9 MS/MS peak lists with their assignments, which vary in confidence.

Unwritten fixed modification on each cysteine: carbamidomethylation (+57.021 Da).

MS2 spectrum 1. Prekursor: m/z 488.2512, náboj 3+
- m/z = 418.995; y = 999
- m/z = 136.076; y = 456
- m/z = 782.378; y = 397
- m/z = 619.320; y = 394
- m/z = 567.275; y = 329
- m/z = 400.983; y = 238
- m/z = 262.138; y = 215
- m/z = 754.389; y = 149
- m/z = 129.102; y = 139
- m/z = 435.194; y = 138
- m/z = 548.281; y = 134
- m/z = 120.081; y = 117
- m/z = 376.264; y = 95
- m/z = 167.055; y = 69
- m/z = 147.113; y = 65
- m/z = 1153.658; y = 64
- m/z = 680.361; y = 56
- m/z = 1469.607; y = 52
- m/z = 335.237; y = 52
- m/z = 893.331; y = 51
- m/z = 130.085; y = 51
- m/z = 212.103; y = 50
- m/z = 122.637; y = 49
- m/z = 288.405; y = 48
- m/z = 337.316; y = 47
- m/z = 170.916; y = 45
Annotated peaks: {"147.113": "y1 +K", "262.138": "y2 +D", "567.275": "y5 +TGF", "680.361": "y6 +I", "435.194": "b3 +RDY", "548.281": "b4 +L", "619.320": "b5 +A", "782.378": "b6 +Y", "129.102": "y1-H2O", "130.085": "y1-NH3", "754.389": "a6", "120.081": "Imm-F", "136.076": "Imm-Y"}
Rank 1: RDYLAYITGFDK at M+1 [secure, 99%]

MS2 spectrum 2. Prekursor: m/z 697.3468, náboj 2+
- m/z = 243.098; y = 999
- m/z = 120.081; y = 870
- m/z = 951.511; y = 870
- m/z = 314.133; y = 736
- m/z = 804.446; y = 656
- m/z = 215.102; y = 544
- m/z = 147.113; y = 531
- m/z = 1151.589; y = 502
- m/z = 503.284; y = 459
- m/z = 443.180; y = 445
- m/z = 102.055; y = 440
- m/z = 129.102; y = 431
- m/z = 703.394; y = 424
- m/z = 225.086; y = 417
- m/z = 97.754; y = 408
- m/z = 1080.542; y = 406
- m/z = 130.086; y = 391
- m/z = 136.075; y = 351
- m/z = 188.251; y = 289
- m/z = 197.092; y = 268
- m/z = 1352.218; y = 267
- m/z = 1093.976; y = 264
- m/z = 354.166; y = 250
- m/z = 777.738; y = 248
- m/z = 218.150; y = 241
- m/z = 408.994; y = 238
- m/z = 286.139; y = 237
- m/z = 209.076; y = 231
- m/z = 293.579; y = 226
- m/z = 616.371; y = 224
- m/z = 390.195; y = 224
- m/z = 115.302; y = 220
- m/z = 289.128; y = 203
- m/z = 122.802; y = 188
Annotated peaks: {"147.113": "y1 +K", "390.195": "y3 +EN", "503.284": "y4 +L", "616.371": "y5 +L", "703.394": "y6 +S", "804.446": "y7 +T", "951.511": "y8 +F", "1080.542": "y9 +E", "1151.589": "y10 +A", "243.098": "b2 +[Acetyl]-EA", "314.133": "b3 +A", "443.180": "b4 +E", "129.102": "y1-H2O", "130.086": "y1-NH3", "225.086": "b2-H2O", "215.102": "a2", "286.139": "a3", "102.055": "Imm-E", "120.081": "Imm-F"}
Rank 1: [Acetyl]-EAAEFTSLLENK [probable, 90%]

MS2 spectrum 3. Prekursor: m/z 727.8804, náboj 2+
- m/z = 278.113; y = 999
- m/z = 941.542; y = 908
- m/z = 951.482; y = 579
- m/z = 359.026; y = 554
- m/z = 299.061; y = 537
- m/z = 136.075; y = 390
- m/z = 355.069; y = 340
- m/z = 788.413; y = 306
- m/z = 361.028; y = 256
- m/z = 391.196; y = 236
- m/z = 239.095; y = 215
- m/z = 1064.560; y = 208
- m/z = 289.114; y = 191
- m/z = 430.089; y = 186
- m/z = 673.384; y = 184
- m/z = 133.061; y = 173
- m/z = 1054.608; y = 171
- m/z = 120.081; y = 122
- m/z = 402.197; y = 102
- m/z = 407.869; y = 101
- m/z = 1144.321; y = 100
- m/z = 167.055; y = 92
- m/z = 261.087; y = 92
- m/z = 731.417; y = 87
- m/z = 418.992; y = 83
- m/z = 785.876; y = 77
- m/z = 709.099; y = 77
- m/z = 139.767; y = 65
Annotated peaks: {"673.384": "y7", "788.413": "y8 +N[Deamidated]", "951.482": "y9 +Y", "1064.560": "y10 +L", "278.113": "b2 +YN", "391.196": "b3 +I", "261.087": "b2-NH3", "136.075": "Imm-Y"}
Rank 1: YNILYN[Deamidated]GGLGLEK [probable, 90%]

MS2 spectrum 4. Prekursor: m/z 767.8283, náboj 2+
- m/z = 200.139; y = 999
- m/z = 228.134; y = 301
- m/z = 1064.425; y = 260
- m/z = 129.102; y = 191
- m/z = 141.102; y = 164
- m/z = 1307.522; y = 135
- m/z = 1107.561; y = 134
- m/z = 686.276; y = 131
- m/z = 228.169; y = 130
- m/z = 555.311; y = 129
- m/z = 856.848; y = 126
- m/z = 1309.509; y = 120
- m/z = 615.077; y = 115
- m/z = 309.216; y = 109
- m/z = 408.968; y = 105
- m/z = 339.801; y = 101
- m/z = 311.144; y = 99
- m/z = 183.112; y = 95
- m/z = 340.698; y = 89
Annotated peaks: {"686.276": "y5", "1064.425": "y9", "1307.522": "y11 +NE", "228.134": "b2 +NI", "129.102": "y1-H2O", "200.139": "a2"}
Rank 1: NINEGGTYFDNM[Dioxidation]K [outside chance, 35%]

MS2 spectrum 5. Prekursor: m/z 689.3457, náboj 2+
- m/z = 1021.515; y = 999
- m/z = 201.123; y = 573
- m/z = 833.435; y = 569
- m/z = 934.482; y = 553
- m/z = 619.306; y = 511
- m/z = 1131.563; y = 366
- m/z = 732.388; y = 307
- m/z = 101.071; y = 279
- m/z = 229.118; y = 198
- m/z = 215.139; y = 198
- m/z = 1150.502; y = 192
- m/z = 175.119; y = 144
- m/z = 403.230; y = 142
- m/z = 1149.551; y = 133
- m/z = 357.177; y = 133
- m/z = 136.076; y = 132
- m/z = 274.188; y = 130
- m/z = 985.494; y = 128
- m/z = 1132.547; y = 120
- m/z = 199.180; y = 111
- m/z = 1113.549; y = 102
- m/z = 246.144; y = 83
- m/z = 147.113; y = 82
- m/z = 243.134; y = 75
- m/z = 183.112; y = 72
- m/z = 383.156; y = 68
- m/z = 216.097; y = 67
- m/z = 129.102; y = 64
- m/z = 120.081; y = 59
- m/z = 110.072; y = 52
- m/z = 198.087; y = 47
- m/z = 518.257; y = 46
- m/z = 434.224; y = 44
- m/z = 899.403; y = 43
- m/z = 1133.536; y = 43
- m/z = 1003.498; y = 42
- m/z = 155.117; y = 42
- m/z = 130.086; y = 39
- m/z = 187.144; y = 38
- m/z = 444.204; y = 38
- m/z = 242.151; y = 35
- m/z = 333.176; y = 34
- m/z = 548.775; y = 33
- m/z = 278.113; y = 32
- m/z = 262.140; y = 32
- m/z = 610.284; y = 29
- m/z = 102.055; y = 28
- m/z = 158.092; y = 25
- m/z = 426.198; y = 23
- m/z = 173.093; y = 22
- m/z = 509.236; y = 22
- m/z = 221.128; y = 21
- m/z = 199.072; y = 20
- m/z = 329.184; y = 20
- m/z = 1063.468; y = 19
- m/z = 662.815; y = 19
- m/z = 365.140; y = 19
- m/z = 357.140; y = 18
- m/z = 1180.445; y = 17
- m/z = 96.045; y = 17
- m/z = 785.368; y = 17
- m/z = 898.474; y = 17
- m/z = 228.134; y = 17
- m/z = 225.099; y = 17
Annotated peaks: {"175.119": "y1 +R", "274.188": "y2 +V", "403.230": "y3 +E", "518.257": "y4 +D", "619.306": "y5 +T", "732.388": "y6 +I", "833.435": "y7 +T", "934.482": "y8 +T", "1021.515": "y9 +S", "229.118": "b2 +N[Deamidated]L", "357.177": "b3 +Q", "444.204": "b4 +S", "158.092": "y1-NH3", "1003.498": "y9-H2O", "1131.563": "y10-H2O", "1132.547": "y10-NH3", "426.198": "b4-H2O", "201.123": "a2", "329.184": "a3", "187.144": "TI-CO internal", "198.087": "QS-H2O internal", "215.139": "TI internal", "216.097": "QS internal", "242.151": "LQ internal", "101.071": "Imm-Q", "102.055": "Imm-E"}
Rank 1: N[Deamidated]LQSTTITDEVR [secure, 98%]

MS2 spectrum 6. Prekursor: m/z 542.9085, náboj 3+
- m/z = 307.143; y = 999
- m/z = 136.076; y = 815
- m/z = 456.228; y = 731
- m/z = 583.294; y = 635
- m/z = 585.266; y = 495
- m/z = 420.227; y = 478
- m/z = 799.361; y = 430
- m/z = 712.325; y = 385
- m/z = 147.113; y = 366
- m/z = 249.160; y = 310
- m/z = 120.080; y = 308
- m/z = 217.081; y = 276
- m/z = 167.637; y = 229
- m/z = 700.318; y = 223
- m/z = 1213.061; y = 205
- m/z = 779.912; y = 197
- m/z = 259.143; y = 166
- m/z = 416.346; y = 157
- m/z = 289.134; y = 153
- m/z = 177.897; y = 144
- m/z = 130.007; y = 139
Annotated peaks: {"147.113": "y1 +K", "307.143": "y2 +C", "420.227": "y3 +L", "583.294": "y4 +Y", "712.325": "y5 +E", "799.361": "y6 +S", "456.228": "b4", "585.266": "b5 +E", "289.134": "y2-H2O", "217.081": "ES internal", "120.080": "Imm-F", "136.076": "Imm-Y"}
Rank 1: PPNFENESEYLCK [secure, 99%]

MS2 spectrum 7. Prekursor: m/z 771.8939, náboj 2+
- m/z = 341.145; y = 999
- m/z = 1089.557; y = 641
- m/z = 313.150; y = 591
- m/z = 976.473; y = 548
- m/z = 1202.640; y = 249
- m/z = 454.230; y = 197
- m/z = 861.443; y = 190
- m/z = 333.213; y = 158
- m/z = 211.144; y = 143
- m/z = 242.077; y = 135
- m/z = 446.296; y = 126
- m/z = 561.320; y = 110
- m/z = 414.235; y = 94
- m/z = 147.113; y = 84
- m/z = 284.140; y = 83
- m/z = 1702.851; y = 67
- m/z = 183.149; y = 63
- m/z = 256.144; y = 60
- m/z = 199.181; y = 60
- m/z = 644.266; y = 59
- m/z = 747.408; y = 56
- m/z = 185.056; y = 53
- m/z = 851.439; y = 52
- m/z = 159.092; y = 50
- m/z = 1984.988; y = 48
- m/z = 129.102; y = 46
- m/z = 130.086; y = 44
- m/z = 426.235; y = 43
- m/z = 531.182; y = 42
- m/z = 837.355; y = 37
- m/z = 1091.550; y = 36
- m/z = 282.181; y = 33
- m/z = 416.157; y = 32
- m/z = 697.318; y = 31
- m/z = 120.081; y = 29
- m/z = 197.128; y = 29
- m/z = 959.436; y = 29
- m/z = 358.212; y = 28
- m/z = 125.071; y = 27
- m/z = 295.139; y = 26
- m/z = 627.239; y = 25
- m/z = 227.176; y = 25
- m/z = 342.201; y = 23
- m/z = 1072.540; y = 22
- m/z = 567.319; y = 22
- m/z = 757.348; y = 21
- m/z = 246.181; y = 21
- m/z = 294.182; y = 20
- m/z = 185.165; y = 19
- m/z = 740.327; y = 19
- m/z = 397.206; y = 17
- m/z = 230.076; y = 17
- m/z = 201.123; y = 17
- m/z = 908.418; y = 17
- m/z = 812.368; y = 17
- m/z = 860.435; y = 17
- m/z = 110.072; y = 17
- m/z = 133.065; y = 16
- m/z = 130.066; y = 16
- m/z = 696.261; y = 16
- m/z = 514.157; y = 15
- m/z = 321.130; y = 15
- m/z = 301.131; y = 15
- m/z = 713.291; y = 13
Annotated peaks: {"147.113": "y1 +K", "246.181": "y2 +V", "333.213": "y3 +S", "446.296": "y4 +L", "561.320": "y5 +D", "747.408": "y6 +W", "861.443": "y7 +N", "976.473": "y8 +D", "1089.557": "y9 +L", "1202.640": "y10 +I", "185.056": "b2 +SN[Ammonia-loss]", "242.077": "b3 +G", "341.145": "b4 +V", "454.230": "b5 +I", "567.319": "b6 +L", "129.102": "y1-H2O", "130.086": "y1-NH3", "1072.540": "y9-NH3", "313.150": "a4", "426.235": "a5", "199.181": "IL-CO internal", "201.123": "LS internal", "227.176": "IL internal", "230.076": "DN internal", "301.131": "NW internal", "342.201": "ILD internal", "416.157": "DNW internal", "531.182": "DNWD internal", "159.092": "Imm-W"}
Rank 1: SN[Ammonia-loss]GVILDNWDLSVK [favoured, 75%]

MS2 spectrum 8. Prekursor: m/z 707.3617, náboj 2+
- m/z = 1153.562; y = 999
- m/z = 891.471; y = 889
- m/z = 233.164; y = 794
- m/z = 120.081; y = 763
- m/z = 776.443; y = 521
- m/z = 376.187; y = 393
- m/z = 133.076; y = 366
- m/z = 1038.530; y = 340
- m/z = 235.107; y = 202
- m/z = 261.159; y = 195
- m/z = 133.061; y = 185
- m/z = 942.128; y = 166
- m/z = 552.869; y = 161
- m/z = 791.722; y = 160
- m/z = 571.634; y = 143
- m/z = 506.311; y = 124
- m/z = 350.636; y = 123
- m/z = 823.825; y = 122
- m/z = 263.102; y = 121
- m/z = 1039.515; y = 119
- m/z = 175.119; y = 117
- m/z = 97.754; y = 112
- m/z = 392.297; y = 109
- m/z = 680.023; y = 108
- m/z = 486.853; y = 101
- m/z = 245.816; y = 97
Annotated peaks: {"175.119": "y1 +R", "506.311": "y4 +AFI", "776.443": "y7 +NGV", "891.471": "y8 +N[Deamidated]", "1038.530": "y9 +F", "1153.562": "y10 +D", "261.159": "b2 +LF", "376.187": "b3 +D", "233.164": "a2", "235.107": "FD-CO internal", "263.102": "FD internal", "120.081": "Imm-F"}
Rank 1: LFDFN[Deamidated]NGVAFIR [secure, 98%]

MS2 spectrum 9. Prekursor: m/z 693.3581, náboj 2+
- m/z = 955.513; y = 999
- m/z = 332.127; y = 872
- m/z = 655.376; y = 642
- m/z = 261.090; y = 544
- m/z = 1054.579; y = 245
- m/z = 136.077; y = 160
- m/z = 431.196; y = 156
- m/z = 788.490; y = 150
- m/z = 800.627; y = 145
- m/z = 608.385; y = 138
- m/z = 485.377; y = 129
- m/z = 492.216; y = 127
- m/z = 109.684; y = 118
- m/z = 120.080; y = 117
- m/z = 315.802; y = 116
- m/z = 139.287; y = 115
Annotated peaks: {"655.376": "y7", "955.513": "y11", "1054.579": "y12 +V", "261.090": "b2 +M[Dioxidation]P", "332.127": "b3 +A", "431.196": "b4 +V"}
Rank 1: M[Dioxidation]PAVGATAPPVGSAK [uncertain, 40%]

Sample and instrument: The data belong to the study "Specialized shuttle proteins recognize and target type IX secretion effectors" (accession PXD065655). organism=Flavobacterium johnsoniae. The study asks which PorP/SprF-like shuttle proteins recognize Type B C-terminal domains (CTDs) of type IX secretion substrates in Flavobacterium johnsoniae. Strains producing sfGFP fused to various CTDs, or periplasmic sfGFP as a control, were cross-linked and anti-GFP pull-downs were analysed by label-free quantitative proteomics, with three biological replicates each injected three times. Digestion: trypsin. Analysis was carried out on Q Exactive Plus. Processing: isotope clusters collapsed and converted to charge 1; other peaks left as measured.